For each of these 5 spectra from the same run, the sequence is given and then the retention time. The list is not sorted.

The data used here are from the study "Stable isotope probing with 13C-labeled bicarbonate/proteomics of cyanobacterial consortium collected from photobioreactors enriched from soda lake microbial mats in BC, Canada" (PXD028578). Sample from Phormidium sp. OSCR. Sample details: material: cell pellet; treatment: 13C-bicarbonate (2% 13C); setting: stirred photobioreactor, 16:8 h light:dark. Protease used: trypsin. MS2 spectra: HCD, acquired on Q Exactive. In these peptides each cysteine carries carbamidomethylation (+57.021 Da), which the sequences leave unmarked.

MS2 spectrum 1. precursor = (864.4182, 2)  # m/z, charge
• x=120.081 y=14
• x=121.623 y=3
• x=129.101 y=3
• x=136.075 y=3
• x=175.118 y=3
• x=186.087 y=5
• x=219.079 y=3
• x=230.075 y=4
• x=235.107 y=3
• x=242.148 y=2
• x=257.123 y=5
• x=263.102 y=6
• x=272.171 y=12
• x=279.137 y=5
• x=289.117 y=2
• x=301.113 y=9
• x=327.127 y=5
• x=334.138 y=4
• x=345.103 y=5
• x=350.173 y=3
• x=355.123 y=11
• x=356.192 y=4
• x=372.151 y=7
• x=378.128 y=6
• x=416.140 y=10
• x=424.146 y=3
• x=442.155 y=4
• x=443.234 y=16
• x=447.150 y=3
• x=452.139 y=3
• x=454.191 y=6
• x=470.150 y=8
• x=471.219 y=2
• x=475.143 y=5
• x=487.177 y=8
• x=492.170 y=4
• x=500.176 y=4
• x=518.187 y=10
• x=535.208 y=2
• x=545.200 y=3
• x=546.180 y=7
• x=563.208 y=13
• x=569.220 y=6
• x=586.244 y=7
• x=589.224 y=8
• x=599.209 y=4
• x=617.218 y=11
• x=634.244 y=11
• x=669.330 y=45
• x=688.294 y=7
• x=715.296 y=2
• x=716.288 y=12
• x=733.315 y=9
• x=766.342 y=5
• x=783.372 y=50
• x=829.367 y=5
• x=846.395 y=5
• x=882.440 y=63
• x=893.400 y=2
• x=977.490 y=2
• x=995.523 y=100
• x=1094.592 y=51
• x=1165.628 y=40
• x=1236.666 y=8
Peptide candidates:
* FDDNAAVIVNPEGNPR	0.99
Fragment ions:
• x=120.081 y=14 <imm. F>
• x=121.623 y=3 <?>
• x=129.101 y=3 <?>
• x=136.075 y=3 <?>
• x=175.118 y=3 <y1>
• x=186.087 y=5 <NA internal>
• x=219.079 y=3 <?>
• x=230.075 y=4 <DN internal>
• x=235.107 y=3 <a2>
• x=242.148 y=2 <AAV internal>
• x=257.123 y=5 <NAA internal>
• x=263.102 y=6 <b2>
• x=272.171 y=12 <y2>
• x=279.137 y=5 <?>
• x=289.117 y=2 <?>
• x=301.113 y=9 <DNA internal>
• x=327.127 y=5 <?>
• x=334.138 y=4 <?>
• x=345.103 y=5 <DDN internal>
• x=350.173 y=3 <?>
• x=355.123 y=11 <?>
• x=356.192 y=4 <NAAV internal>
• x=372.151 y=7 <DNAA internal>
• x=378.128 y=6 <b3>
• x=416.140 y=10 <DDNA internal>
• x=424.146 y=3 <?>
• x=442.155 y=4 <?>
• x=443.234 y=16 <y4>
• x=447.150 y=3 <?>
• x=452.139 y=3 <?>
• x=454.191 y=6 <?>
• x=470.150 y=8 <?>
• x=471.219 y=2 <?>
• x=475.143 y=5 <b4-NH3>
• x=487.177 y=8 <?>
• x=492.170 y=4 <b4>
• x=500.176 y=4 <?>
• x=518.187 y=10 <?>
• x=535.208 y=2 <?>
• x=545.200 y=3 <b5-H2O>
• x=546.180 y=7 <b5-NH3>
• x=563.208 y=13 <b5>
• x=569.220 y=6 <?>
• x=586.244 y=7 <?>
• x=589.224 y=8 <?>
• x=599.209 y=4 <?>
• x=617.218 y=11 <b6-NH3>
• x=634.244 y=11 <b6>
• x=669.330 y=45 <y6>
• x=688.294 y=7 <?>
• x=715.296 y=2 <b7-H2O>
• x=716.288 y=12 <b7-NH3>
• x=733.315 y=9 <b7>
• x=766.342 y=5 <y7-NH3>
• x=783.372 y=50 <y7>
• x=829.367 y=5 <b8-NH3>
• x=846.395 y=5 <b8>
• x=882.440 y=63 <y8>
• x=893.400 y=2 <?>
• x=977.490 y=2 <?>
• x=995.523 y=100 <y9>
• x=1094.592 y=51 <y10>
• x=1165.628 y=40 <y11>
• x=1236.666 y=8 <y12>
Eluted at 120.9 min

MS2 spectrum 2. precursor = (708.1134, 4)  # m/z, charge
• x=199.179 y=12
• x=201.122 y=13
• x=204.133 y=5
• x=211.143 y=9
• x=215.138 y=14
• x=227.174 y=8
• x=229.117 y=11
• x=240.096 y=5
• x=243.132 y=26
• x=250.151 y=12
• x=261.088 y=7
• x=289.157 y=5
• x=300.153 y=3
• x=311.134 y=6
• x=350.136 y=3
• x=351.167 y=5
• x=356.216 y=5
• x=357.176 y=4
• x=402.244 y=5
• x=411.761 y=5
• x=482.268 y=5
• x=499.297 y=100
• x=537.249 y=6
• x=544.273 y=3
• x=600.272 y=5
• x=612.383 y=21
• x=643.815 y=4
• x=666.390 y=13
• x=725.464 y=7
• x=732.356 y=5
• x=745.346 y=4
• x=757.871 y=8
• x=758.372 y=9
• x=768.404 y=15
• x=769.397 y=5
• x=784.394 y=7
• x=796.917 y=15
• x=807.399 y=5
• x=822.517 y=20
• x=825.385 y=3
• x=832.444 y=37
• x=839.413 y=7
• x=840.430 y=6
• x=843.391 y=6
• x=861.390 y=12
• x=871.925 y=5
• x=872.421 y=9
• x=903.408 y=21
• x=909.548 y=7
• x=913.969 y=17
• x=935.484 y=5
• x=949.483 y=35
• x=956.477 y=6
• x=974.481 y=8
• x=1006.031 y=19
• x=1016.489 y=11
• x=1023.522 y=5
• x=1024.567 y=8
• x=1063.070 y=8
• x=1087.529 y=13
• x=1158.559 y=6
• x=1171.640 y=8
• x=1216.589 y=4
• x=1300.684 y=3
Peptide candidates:
* MESTLGLEIIEVVEQAAIASAHWM(ox)GK	0.90
Fragment ions:
• x=199.179 y=12 <?>
• x=201.122 y=13 <?>
• x=204.133 y=5 <y2>
• x=211.143 y=9 <?>
• x=215.138 y=14 <?>
• x=227.174 y=8 <?>
• x=229.117 y=11 <?>
• x=240.096 y=5 <?>
• x=243.132 y=26 <?>
• x=250.151 y=12 <?>
• x=261.088 y=7 <b2>
• x=289.157 y=5 <?>
• x=300.153 y=3 <GLE internal>
• x=311.134 y=6 <?>
• x=350.136 y=3 <?>
• x=351.167 y=5 <y3>
• x=356.216 y=5 <LEI internal>
• x=357.176 y=4 <VEQ internal>
• x=402.244 y=5 <?>
• x=411.761 y=5 <?>
• x=482.268 y=5 <?>
• x=499.297 y=100 <?>
• x=537.249 y=6 <y4>
• x=544.273 y=3 <y10(2+)>
• x=600.272 y=5 <?>
• x=612.383 y=21 <?>
• x=643.815 y=4 <y12(2+)>
• x=666.390 y=13 <?>
• x=725.464 y=7 <?>
• x=732.356 y=5 <b7>
• x=745.346 y=4 <y6>
• x=757.871 y=8 <y14(2+)>
• x=758.372 y=9 <y14(2+) 13C>
• x=768.404 y=15 <?>
• x=769.397 y=5 <?>
• x=784.394 y=7 <?>
• x=796.917 y=15 <?>
• x=807.399 y=5 <y15(2+)>
• x=822.517 y=20 <?>
• x=825.385 y=3 <?>
• x=832.444 y=37 <?>
• x=839.413 y=7 <y8-CH4SO>
• x=840.430 y=6 <?>
• x=843.391 y=6 <b8-H2O>
• x=861.390 y=12 <b8>
• x=871.925 y=5 <y16(2+)>
• x=872.421 y=9 <y16(2+) 13C>
• x=903.408 y=21 <y8>
• x=909.548 y=7 <?>
• x=913.969 y=17 <?>
• x=935.484 y=5 <?>
• x=949.483 y=35 <?>
• x=956.477 y=6 <b9-H2O>
• x=974.481 y=8 <b9>
• x=1006.031 y=19 <?>
• x=1016.489 y=11 <y9>
• x=1023.522 y=5 <?>
• x=1024.567 y=8 <?>
• x=1063.070 y=8 <?>
• x=1087.529 y=13 <y10>
• x=1158.559 y=6 <y11>
• x=1171.640 y=8 <?>
• x=1216.589 y=4 <?>
• x=1300.684 y=3 <?>
Eluted at 244.2 min

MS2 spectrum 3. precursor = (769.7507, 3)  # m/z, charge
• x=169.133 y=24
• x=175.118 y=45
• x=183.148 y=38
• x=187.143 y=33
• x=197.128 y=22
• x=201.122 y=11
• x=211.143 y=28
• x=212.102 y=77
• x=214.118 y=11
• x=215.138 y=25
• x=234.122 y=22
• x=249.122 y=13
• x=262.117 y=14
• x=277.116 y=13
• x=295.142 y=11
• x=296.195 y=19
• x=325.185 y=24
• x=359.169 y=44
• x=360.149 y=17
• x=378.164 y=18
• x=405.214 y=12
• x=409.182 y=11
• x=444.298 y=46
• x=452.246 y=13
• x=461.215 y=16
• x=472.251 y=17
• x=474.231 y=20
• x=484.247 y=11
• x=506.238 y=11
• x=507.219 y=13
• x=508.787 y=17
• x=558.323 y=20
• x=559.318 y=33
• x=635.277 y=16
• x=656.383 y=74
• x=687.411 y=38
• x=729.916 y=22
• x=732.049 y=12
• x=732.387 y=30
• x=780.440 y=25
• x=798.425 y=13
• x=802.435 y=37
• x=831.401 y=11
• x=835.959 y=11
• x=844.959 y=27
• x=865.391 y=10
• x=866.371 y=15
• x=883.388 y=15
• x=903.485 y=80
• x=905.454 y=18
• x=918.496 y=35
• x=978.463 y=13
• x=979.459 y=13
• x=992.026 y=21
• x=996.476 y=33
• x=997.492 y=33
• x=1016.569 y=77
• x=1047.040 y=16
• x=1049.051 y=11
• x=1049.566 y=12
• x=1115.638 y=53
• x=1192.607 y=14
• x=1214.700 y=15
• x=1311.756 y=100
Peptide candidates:
* LPNFFETFPVVLTDKDGIVR	0.99
Fragment ions:
• x=169.133 y=24 <PV-CO internal>
• x=175.118 y=45 <y1>
• x=183.148 y=38 <a2>
• x=187.143 y=33 <LT-CO internal>
• x=197.128 y=22 <PV internal>
• x=201.122 y=11 <?>
• x=211.143 y=28 <b2>
• x=212.102 y=77 <PN internal>
• x=214.118 y=11 <?>
• x=215.138 y=25 <LT internal>
• x=234.122 y=22 <NF-CO internal>
• x=249.122 y=13 <TF internal>
• x=262.117 y=14 <NF internal>
• x=277.116 y=13 <FE internal>
• x=295.142 y=11 <FF internal>
• x=296.195 y=19 <PVV internal>
• x=325.185 y=24 <b3>
• x=359.169 y=44 <PNF internal>
• x=360.149 y=17 <?>
• x=378.164 y=18 <FET internal>
• x=405.214 y=12 <?>
• x=409.182 y=11 <NFF internal>
• x=444.298 y=46 <?>
• x=452.246 y=13 <y8(2+)>
• x=461.215 y=16 <?>
• x=472.251 y=17 <b4>
• x=474.231 y=20 <?>
• x=484.247 y=11 <?>
• x=506.238 y=11 <PNFF internal>
• x=507.219 y=13 <?>
• x=508.787 y=17 <y9(2+)>
• x=558.323 y=20 <y10(2+)>
• x=559.318 y=33 <y5>
• x=635.277 y=16 <PNFFE internal>
• x=656.383 y=74 <y12(2+)>
• x=687.411 y=38 <y6>
• x=729.916 y=22 <y13(2+)>
• x=732.049 y=12 <y19(3+)>
• x=732.387 y=30 <y19(3+) 13C>
• x=780.440 y=25 <y14(2+)>
• x=798.425 y=13 <?>
• x=802.435 y=37 <y7>
• x=831.401 y=11 <b7-H2O>
• x=835.959 y=11 <y15-H2O(2+)>
• x=844.959 y=27 <y15(2+)>
• x=865.391 y=10 <?>
• x=866.371 y=15 <?>
• x=883.388 y=15 <?>
• x=903.485 y=80 <y8>
• x=905.454 y=18 <?>
• x=918.496 y=35 <y16(2+)>
• x=978.463 y=13 <b8-H2O>
• x=979.459 y=13 <b8-NH3>
• x=992.026 y=21 <y17(2+)>
• x=996.476 y=33 <b8>
• x=997.492 y=33 <?>
• x=1016.569 y=77 <y9>
• x=1047.040 y=16 <?>
• x=1049.051 y=11 <y18(2+)>
• x=1049.566 y=12 <?>
• x=1115.638 y=53 <y10>
• x=1192.607 y=14 <b10>
• x=1214.700 y=15 <y11>
• x=1311.756 y=100 <y12>
Eluted at 219.0 min

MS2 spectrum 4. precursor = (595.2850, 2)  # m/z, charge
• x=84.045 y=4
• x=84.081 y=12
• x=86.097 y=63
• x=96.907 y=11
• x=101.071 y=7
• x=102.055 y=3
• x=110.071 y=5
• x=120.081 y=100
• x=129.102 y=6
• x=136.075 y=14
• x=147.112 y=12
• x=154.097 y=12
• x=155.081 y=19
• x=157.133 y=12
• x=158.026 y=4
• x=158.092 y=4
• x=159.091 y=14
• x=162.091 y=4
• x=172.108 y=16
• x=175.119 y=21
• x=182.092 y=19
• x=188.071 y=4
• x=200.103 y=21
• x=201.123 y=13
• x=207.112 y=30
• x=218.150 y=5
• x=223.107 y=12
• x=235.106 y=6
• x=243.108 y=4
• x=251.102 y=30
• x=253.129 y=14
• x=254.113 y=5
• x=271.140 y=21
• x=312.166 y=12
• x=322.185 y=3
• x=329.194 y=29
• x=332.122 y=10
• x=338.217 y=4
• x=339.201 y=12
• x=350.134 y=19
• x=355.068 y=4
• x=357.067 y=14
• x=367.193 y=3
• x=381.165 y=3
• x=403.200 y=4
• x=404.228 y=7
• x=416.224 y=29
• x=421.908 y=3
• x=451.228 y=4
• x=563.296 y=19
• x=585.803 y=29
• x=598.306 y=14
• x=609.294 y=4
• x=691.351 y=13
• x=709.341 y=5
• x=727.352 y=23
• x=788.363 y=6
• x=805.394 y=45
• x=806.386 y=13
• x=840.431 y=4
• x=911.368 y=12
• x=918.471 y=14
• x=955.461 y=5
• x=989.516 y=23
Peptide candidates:
* FSDIEGHWAK	0.99
Fragment ions:
• x=84.045 y=4 <imm. E-H2O>
• x=84.081 y=12 <imm. K-NH3>
• x=86.097 y=63 <imm. L/I>
• x=96.907 y=11 <?>
• x=101.071 y=7 <?>
• x=102.055 y=3 <imm. E>
• x=110.071 y=5 <imm. H>
• x=120.081 y=100 <imm. F>
• x=129.102 y=6 <y1-H2O>
• x=136.075 y=14 <?>
• x=147.112 y=12 <y1>
• x=154.097 y=12 <?>
• x=155.081 y=19 <?>
• x=157.133 y=12 <?>
• x=158.026 y=4 <?>
• x=158.092 y=4 <?>
• x=159.091 y=14 <imm. W>
• x=162.091 y=4 <?>
• x=172.108 y=16 <?>
• x=175.119 y=21 <?>
• x=182.092 y=19 <?>
• x=188.071 y=4 <?>
• x=200.103 y=21 <?>
• x=201.123 y=13 <y2-NH3>
• x=207.112 y=30 <a2>
• x=218.150 y=5 <y2>
• x=223.107 y=12 <?>
• x=235.106 y=6 <b2>
• x=243.108 y=4 <?>
• x=251.102 y=30 <?>
• x=253.129 y=14 <?>
• x=254.113 y=5 <?>
• x=271.140 y=21 <?>
• x=312.166 y=12 <?>
• x=322.185 y=3 <?>
• x=329.194 y=29 <?>
• x=332.122 y=10 <b3-H2O>
• x=338.217 y=4 <?>
• x=339.201 y=12 <?>
• x=350.134 y=19 <b3>
• x=355.068 y=4 <?>
• x=357.067 y=14 <?>
• x=367.193 y=3 <?>
• x=381.165 y=3 <GHW internal>
• x=403.200 y=4 <?>
• x=404.228 y=7 <y3>
• x=416.224 y=29 <?>
• x=421.908 y=3 <?>
• x=451.228 y=4 <?>
• x=563.296 y=19 <?>
• x=585.803 y=29 <?>
• x=598.306 y=14 <y5>
• x=609.294 y=4 <?>
• x=691.351 y=13 <?>
• x=709.341 y=5 <y6-H2O>
• x=727.352 y=23 <y6>
• x=788.363 y=6 <?>
• x=805.394 y=45 <?>
• x=806.386 y=13 <?>
• x=840.431 y=4 <y7>
• x=911.368 y=12 <?>
• x=918.471 y=14 <?>
• x=955.461 y=5 <y8>
• x=989.516 y=23 <?>
Probably co-isolated: QAAINQFSPGR (2+, m/z 594.81): y1 175.12, b2 200.10, b3 271.14, y3 329.19, y4 416.22, y5 563.30, y6 691.35, y7 805.39, y8 918.47, y9 989.52
Eluted at 79.5 min

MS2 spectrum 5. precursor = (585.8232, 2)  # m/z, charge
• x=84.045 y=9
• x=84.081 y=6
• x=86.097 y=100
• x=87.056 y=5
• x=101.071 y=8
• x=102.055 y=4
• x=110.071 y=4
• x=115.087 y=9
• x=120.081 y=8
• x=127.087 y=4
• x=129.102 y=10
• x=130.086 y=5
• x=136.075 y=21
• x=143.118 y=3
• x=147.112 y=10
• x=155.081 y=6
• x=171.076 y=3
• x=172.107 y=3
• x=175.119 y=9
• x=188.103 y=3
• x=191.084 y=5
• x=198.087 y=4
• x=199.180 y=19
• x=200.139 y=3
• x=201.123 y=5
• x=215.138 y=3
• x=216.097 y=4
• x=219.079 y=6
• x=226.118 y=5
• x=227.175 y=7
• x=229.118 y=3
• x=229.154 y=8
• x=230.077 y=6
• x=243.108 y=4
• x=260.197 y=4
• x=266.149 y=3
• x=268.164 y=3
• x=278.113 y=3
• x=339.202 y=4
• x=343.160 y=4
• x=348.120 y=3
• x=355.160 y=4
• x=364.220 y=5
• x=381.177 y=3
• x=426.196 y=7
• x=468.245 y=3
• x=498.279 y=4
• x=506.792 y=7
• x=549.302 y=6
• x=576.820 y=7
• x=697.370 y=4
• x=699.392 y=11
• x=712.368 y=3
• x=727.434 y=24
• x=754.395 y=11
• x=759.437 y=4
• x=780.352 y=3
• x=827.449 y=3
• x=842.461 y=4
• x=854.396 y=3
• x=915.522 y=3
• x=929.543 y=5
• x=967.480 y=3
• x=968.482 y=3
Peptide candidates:
* QSLDPQEILK	0.99
Fragment ions:
• x=84.045 y=9 <imm. E-H2O>
• x=84.081 y=6 <imm. K-NH3>
• x=86.097 y=100 <imm. L/I>
• x=87.056 y=5 <?>
• x=101.071 y=8 <a1>
• x=102.055 y=4 <imm. E>
• x=110.071 y=4 <?>
• x=115.087 y=9 <?>
• x=120.081 y=8 <?>
• x=127.087 y=4 <?>
• x=129.102 y=10 <y1-H2O>
• x=130.086 y=5 <y1-NH3>
• x=136.075 y=21 <?>
• x=143.118 y=3 <?>
• x=147.112 y=10 <y1>
• x=155.081 y=6 <?>
• x=171.076 y=3 <?>
• x=172.107 y=3 <?>
• x=175.119 y=9 <?>
• x=188.103 y=3 <a2>
• x=191.084 y=5 <?>
• x=198.087 y=4 <b2-H2O>
• x=199.180 y=19 <IL-CO internal>
• x=200.139 y=3 <?>
• x=201.123 y=5 <SL internal>
• x=215.138 y=3 <?>
• x=216.097 y=4 <b2>
• x=219.079 y=6 <?>
• x=226.118 y=5 <PQ internal>
• x=227.175 y=7 <IL internal>
• x=229.118 y=3 <LD internal>
• x=229.154 y=8 <?>
• x=230.077 y=6 <?>
• x=243.108 y=4 <?>
• x=260.197 y=4 <y2>
• x=266.149 y=3 <?>
• x=268.164 y=3 <?>
• x=278.113 y=3 <?>
• x=339.202 y=4 <?>
• x=343.160 y=4 <?>
• x=348.120 y=3 <?>
• x=355.160 y=4 <PQE internal>
• x=364.220 y=5 <y6(2+)>
• x=381.177 y=3 <?>
• x=426.196 y=7 <b4-H2O>
• x=468.245 y=3 <PQEI internal>
• x=498.279 y=4 <?>
• x=506.792 y=7 <?>
• x=549.302 y=6 <?>
• x=576.820 y=7 <parent-H2O(2+)>
• x=697.370 y=4 <?>
• x=699.392 y=11 <?>
• x=712.368 y=3 <?>
• x=727.434 y=24 <y6>
• x=754.395 y=11 <?>
• x=759.437 y=4 <?>
• x=780.352 y=3 <b7-H2O>
• x=827.449 y=3 <?>
• x=842.461 y=4 <y7>
• x=854.396 y=3 <?>
• x=915.522 y=3 <?>
• x=929.543 y=5 <?>
• x=967.480 y=3 <?>
• x=968.482 y=3 <?>
Eluted at 122.6 min